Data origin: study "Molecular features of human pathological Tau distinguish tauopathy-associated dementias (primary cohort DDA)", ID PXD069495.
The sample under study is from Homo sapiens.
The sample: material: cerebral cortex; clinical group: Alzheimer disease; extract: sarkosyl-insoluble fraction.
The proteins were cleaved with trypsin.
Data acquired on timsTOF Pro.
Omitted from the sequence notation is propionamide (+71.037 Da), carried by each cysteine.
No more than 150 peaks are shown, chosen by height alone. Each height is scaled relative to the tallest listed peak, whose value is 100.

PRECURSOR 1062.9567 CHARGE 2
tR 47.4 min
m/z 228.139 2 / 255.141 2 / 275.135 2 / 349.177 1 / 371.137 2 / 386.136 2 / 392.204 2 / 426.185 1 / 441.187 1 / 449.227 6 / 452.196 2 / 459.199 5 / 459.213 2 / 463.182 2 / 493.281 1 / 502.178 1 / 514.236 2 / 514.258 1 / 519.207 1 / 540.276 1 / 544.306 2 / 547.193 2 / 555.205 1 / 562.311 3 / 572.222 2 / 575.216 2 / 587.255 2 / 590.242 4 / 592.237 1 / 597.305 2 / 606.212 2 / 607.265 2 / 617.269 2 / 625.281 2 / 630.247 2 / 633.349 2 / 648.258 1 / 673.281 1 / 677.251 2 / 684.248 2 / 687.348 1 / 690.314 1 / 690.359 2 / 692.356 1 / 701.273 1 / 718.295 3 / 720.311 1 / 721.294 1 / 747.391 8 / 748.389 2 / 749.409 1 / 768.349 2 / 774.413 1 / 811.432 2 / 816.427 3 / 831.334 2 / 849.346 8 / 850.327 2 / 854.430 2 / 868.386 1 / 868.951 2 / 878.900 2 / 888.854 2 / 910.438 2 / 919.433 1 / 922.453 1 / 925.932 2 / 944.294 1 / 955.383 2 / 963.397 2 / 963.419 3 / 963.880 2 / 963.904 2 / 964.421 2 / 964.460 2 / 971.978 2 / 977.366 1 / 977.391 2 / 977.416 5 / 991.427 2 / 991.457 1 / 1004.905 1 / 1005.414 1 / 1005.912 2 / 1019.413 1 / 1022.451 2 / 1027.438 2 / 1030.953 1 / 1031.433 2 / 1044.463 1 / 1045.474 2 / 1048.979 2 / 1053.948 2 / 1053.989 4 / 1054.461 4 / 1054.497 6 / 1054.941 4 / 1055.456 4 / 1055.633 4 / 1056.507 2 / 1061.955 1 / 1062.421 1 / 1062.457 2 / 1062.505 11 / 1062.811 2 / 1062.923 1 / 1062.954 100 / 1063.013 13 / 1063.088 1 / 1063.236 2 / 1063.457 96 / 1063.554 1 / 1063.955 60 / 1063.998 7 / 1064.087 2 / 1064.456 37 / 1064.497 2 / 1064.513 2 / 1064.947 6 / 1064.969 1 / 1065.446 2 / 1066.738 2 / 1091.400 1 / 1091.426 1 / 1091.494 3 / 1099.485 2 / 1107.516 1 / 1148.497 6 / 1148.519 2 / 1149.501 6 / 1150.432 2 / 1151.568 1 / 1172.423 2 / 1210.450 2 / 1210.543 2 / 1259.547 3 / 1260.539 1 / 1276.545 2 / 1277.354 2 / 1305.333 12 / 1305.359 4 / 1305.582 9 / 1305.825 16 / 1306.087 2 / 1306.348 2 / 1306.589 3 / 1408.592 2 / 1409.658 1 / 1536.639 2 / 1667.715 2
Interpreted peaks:
255.141  y2
392.204  y3
441.187  b4-H2O
449.227  y4
459.199  b4
519.207  int. QMQM
562.311  y5
572.222  b5-H2O
590.242  b5
633.349  y6
690.359  y7
701.273  b6-NH3
718.295  b6
747.391  y8
748.389  y8 M+1
768.349  y16^2
831.334  b7-H2O
849.346  b7
919.433  y10
963.397  y19^2
963.904  y19^2 M+1
977.391  b8
1027.438  y20^2
1053.948  p-H2O^2
1054.461  p-NH3^2
1062.954  p^2
1091.426  b10
1091.494  y12
1148.497  y13
1149.501  y13 M+1
1259.547  y14-NH3
1276.545  y14
Proposed sequence: AQMQMQMQGGDGDGGALGHHV
How sure: 99%
Modified residues: none; Calculated mass: 2123.8935 Da; Share of listed intensity explained: 29%; Precursor neutral mass: 2123.899 Da; Order not shown by the fragments: M3-Q4, G12-D13, H20-V21